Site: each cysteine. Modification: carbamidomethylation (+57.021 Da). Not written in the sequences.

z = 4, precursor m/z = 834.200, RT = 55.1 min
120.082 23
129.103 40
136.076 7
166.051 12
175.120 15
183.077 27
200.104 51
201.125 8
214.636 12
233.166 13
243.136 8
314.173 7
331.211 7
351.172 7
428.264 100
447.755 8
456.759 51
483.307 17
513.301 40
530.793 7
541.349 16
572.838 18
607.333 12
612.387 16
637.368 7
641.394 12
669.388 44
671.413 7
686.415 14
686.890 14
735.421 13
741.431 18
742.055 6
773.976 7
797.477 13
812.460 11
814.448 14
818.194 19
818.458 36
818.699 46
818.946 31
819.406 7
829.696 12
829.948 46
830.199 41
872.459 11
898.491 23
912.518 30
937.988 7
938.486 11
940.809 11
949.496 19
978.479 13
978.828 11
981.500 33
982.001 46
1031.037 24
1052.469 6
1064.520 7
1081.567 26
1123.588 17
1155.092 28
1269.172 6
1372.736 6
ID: GRVGLWKDIFTVSMNEKFDLVYKQKM[Oxidation]GK (prob. 0.99)
PTMs: oxidation on M26
Elemental formula: C152H241N39O41S2
Calculated monoisotopic mass: 3332.7414 Da
Intensity explained: 54%
Bonds covered: 16 of 27
From protein: Sulfotransferase 4A1 (SULT4A1, Q9BR01)
Organism: Homo sapiens
Order not shown by the fragments: G1-L5, N15-K17, F18-D19, L20-V21, Q24-K25, M26-K28
What each peak is:
| m/z | ion |
|---|---|
| 456.759 | b8(2+) |
| 982.001 | b17(2+)+i |
| 829.948 | precursor-NH3(4+) |
| 669.388 | b6 |
| 830.199 | precursor-NH3(4+)+i |
| 513.301 | b9(2+) |
| 129.103 | y1-H2O |
| 981.500 | b17(2+) |
| 912.518 | b8 |
| 1155.092 | y19(2+) |
| 1081.567 | y18(2+) |
| 1031.037 | y17(2+) |
| 898.491 | y7 |
| 120.082 | imm(F) |
| 818.194 | precursor-CH4SO(4+) |
| 483.307 | b5 |
| 686.890 | b12(2+) |
| 797.477 | b7 |
| 735.421 | y6 |
| 829.696 | precursor-H2O(4+) |
| 641.394 | a6 |
| 607.333 | y5 |
| 872.459 | y14(2+) |
| 938.486 | y15(2+)+i |
| 447.755 | b8-H2O(2+) |
| 136.076 | imm(Y) |
| 351.172 | y3 |
| 937.988 | y15(2+) |
| 637.368 | b11(2+) |
| 1372.736 | y11 |
| 742.055 | b19(3+) |
| 1269.172 | y21(2+) |

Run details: Sample from Homo sapiens. Proteolysis: trypsin. These are HCD spectra.